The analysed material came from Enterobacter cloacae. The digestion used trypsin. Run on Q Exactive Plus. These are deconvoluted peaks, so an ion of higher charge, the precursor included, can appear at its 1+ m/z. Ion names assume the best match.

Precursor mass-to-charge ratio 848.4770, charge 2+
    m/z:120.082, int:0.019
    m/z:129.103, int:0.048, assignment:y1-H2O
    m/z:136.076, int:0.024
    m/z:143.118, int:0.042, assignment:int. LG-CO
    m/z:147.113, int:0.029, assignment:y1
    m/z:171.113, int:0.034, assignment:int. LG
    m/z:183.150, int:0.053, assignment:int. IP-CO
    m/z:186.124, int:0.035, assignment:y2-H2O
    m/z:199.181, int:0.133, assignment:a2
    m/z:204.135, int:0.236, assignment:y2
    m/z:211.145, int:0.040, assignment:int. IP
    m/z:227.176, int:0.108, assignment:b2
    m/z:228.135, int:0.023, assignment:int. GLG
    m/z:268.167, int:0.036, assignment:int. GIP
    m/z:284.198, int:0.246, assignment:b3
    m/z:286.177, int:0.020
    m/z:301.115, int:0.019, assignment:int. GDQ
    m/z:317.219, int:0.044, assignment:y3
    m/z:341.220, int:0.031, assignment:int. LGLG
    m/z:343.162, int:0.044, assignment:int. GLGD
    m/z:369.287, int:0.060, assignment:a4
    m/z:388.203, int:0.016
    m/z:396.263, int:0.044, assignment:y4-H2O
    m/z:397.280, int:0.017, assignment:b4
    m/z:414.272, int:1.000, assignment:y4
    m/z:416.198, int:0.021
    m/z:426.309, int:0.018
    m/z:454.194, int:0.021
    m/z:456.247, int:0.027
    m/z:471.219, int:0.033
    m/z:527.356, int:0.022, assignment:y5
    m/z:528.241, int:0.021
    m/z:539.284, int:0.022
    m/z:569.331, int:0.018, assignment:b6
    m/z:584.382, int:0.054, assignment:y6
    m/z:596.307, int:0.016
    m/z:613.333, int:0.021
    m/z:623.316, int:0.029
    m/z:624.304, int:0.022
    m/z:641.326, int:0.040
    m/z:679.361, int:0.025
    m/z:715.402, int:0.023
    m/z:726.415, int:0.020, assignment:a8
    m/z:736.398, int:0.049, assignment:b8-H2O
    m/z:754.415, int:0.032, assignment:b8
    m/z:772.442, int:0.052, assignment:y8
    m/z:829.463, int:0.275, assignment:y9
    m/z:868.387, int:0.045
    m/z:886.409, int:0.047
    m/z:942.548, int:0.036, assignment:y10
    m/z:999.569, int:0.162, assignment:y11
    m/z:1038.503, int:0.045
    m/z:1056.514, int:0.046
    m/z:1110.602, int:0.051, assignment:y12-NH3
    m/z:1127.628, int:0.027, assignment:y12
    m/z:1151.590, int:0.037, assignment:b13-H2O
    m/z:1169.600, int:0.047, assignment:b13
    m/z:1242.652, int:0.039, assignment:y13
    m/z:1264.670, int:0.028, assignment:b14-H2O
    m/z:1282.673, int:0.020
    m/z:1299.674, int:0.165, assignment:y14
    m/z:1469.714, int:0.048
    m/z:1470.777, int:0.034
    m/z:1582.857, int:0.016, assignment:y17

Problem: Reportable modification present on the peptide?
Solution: Modifications to report: none.

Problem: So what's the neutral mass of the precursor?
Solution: It is 1694.939 Da, since (m/z − 1.00728) × 2 gives that value.

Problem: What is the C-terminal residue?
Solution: K = lysine.

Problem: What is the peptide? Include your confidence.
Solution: {"ILGLGDQGIGGMGIPIGK": "very high"}

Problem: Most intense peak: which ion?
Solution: m/z 414.272 is labelled y4, which refers to the last 4 residues (PIGK), charge 1+.

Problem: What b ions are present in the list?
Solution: b2, b3, b4, b6, b8 and b13.

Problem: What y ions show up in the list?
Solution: y1, y2, y3, y4, y5, y6, y8, y9, y10, y11, y12, y13, y14 and y17.

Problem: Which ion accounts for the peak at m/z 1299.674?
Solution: m/z 1299.674 is assigned as y14, that is, the last 14 residues (GDQGIGGMGIPIGK), charge 1+.